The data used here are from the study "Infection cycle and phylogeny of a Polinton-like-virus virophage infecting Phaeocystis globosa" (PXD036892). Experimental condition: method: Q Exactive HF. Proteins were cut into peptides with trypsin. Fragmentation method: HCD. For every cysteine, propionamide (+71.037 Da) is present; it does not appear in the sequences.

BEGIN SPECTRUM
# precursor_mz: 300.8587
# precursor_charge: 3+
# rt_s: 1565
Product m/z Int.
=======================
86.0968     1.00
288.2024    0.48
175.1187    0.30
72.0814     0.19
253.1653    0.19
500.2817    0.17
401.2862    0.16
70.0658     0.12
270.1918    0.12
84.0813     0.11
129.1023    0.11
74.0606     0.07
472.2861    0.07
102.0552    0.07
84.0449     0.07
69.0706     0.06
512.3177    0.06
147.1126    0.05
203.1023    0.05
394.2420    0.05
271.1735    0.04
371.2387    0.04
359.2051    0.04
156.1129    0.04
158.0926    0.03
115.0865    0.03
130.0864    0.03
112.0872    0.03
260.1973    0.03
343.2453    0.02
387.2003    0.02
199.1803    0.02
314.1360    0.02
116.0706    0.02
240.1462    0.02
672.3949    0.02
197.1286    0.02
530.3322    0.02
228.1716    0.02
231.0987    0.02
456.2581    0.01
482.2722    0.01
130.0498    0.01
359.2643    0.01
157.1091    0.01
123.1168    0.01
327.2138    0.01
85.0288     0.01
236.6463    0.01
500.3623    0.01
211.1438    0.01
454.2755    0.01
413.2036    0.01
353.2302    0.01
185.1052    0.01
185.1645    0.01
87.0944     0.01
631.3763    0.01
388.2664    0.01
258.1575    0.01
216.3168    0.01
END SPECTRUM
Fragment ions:
- imm(T), 74.0606
- imm(E-H2O), 84.0449
- imm(L/I), 86.0968
- imm(E), 102.0552
- imm(R-NH3), 112.0872
- y1-H2O+, 157.1091
- y1-NH3+, 158.0926
- y1+, 175.1187
- internal TE-CO, 203.1023
- internal TE, 231.0987
- internal RT-H2O, 240.1462
- b2-NH3+, 253.1653
- internal RT, 258.1575
- b2+, 270.1918
- y2-NH3+, 271.1735
- y2+, 288.2024
- a3+, 343.2453
- b3-H2O+, 353.2302
- b3+, 371.2387
- internal RTE, 387.2003
- y6++, 394.2420
- y3+, 401.2862
- a4+, 472.2861
- b4-H2O+, 482.2722
- b4+, 500.2817
- y4-H2O+, 512.3177
- y4+, 530.3322
- y5+, 631.3763
Proposed peptides:
1. LRTEIIR (confidence 0.98)
PTMs: none
Elemental formula: C39H73N13O11
Cleavages seen: 6 of 6
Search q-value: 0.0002
Observed mass: 899.554 Da